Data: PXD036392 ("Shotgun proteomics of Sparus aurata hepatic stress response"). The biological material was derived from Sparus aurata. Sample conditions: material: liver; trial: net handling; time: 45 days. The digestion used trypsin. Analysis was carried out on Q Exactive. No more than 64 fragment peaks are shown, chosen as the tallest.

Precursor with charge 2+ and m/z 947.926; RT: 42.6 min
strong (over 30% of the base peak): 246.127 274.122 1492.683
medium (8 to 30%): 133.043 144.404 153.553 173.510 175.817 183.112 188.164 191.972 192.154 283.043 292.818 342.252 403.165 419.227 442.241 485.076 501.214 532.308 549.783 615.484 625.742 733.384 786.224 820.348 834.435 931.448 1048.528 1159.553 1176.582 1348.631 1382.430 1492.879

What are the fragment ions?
[(133.04, "a1"), (246.13, "a2"), (274.12, "b2"), (403.17, "b3"), (419.23, "y5"), (532.31, "y6"), (733.38, "y8"), (834.44, "y9"), (931.45, "y10-H2O"), (1048.53, "y11"), (1159.55, "y12-NH3"), (1176.58, "y12"), (1348.63, "y14"), (1492.68, "y16")]

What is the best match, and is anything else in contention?
C[Carbamidomethyl]IEGSGDQVDTSNLSGGAK - 99%

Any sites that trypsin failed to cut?
It has none.

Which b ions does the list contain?
b2 and b3.